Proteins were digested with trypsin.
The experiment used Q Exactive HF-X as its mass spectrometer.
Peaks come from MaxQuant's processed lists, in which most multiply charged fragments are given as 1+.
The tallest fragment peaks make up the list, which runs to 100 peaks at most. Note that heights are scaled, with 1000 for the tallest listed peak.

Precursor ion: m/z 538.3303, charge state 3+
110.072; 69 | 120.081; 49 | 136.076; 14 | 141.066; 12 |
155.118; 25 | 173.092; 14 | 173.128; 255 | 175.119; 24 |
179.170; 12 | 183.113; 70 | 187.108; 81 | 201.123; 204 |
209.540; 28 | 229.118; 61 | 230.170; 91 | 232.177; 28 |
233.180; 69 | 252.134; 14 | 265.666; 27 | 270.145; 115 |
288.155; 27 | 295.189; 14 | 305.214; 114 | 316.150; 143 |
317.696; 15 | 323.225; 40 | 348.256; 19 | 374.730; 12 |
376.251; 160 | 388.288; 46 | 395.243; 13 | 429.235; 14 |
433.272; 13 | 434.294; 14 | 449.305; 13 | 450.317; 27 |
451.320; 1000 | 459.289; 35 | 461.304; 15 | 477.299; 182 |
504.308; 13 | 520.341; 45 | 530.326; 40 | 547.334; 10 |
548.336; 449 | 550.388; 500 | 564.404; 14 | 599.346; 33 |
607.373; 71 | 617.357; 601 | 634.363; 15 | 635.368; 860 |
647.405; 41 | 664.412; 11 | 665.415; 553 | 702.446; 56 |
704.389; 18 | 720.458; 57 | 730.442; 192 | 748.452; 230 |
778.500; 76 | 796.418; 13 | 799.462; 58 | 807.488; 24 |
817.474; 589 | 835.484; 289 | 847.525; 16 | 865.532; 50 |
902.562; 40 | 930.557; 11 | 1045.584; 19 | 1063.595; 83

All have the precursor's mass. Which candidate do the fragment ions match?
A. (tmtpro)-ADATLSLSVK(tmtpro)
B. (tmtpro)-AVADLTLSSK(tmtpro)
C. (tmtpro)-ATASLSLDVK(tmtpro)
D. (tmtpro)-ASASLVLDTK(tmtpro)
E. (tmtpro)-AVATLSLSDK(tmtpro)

C
The b and y ion matches total 4 for A, 2 for B, 13 for C, 2 for D and 4 for E.

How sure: 99%
Assignments: y1 = 451.320 | b4 = 635.368 | b4-18 = 617.357 | b6-18 = 817.474 | y3 = 665.415 | y2 = 550.388 | b3 = 548.336 | b6 = 835.484 | internal SL-28 = 173.128 | b5 = 748.452 | internal SL = 201.123 | b5-18 = 730.442 | b2 = 477.299 | b1 = 376.251 | internal SLD = 316.150 | internal SLS-18 = 270.145 | cleaved tag = 305.214 | b8 = 1063.595 | y4 = 778.500 | a4 = 607.373 | internal SL-18 = 183.113 | internal LD = 229.118 | a5 = 720.458 | y5 = 865.532 | a3 = 520.341 | y3-18 = 647.405 | b3-18 = 530.326 | b2-18 = 459.289 | internal SLS = 288.155 | a6 = 807.488 | a1 = 348.256 | b8-18 = 1045.584 | y5-18 = 847.525 | y1-17 = 434.294 | internal TA = 173.092 | internal LSLD = 429.235 | y5(2+) = 433.272 | a2 = 449.305 | b7-18 = 930.557